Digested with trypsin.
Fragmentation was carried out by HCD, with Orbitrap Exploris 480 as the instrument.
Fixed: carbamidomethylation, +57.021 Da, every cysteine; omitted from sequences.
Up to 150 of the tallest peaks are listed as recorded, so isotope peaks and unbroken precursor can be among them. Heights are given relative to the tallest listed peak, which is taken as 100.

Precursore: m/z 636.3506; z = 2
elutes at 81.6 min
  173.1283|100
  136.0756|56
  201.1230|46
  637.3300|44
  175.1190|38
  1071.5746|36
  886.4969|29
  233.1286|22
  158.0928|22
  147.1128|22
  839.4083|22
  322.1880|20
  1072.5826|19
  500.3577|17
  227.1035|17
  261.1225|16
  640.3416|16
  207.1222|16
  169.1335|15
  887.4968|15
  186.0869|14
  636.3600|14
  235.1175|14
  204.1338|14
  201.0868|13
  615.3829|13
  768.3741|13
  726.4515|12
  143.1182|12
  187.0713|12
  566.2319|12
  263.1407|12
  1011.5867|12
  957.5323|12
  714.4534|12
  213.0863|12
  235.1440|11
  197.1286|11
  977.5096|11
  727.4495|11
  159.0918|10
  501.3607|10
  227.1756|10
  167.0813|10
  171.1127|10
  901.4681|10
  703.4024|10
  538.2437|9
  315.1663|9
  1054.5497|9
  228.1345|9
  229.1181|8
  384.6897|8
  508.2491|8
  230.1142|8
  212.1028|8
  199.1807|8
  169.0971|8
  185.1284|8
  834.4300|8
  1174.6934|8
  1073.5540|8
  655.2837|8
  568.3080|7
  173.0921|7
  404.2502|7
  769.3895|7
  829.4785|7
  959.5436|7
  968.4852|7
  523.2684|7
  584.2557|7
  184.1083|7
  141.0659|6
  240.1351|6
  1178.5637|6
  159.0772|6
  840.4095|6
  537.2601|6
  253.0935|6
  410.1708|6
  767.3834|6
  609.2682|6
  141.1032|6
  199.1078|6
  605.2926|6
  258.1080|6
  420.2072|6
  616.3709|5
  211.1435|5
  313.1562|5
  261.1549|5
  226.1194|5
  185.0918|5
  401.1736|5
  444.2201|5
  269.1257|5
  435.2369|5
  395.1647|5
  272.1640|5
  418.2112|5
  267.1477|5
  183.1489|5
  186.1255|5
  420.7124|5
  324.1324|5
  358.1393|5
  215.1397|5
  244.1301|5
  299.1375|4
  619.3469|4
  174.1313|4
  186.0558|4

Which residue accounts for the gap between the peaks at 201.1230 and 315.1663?
The step is 114.0433; asparagine (N) has residue mass 114.0429 and matches it.

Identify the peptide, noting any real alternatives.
{"TVNAGDVDLLVR": "99%"}

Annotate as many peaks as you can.
158.0928 y1-NH3; 173.1283 a2; 174.1313 a2 isotope; 175.1190 y1; 201.1230 b2; 315.1663 b3; 435.2369 y8-NH3++; 500.3577 y4; 501.3607 y4 isotope; 615.3829 y5; 714.4534 y6; 829.4785 y7; 886.4969 y8; 887.4968 y8 isotope; 957.5323 y9; 1054.5497 y10-NH3; 1071.5746 y10; 1072.5826 y10 isotope

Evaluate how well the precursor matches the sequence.
We calculate m/z 636.3513, so the error is -1.2 ppm.

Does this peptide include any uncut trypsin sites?
Zero.

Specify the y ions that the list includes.
y1, y4, y5, y6, y7, y8, y9 and y10.